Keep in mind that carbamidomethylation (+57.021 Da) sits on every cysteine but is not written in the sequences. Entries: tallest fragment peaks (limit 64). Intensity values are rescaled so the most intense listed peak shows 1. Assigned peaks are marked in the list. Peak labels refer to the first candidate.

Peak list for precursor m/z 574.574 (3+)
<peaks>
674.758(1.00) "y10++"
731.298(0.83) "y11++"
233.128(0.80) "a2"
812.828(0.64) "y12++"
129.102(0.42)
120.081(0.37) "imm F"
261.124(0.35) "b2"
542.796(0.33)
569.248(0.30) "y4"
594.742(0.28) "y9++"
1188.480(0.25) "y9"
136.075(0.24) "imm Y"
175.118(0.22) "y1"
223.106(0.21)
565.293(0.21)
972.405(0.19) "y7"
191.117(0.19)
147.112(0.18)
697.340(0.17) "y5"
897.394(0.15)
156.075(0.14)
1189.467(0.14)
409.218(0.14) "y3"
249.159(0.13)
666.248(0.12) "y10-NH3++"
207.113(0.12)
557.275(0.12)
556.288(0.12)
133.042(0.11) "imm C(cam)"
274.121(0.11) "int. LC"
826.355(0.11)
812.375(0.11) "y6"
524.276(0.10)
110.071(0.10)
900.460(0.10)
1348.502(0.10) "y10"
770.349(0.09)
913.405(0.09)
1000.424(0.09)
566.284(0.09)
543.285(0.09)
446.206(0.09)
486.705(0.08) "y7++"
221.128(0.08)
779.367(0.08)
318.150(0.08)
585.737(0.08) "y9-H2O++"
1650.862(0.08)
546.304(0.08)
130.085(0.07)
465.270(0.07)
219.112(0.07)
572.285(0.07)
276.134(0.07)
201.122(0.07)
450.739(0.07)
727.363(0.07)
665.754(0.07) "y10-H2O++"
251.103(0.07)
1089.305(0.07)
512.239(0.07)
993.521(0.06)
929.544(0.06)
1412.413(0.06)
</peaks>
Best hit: PYLCSECDKCFSR [confident, 99%]
Modified residues: only the fixed ones
Monoisotopic mass: 1720.7007 Da
Explained intensity: 58%
Bonds covered: 10 of 12

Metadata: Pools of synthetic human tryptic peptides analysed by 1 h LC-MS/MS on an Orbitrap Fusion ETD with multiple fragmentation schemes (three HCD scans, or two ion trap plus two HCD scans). Conditions of this sample: run type: standard. Fragmentation method: HCD. The sample consists of synthetic peptides.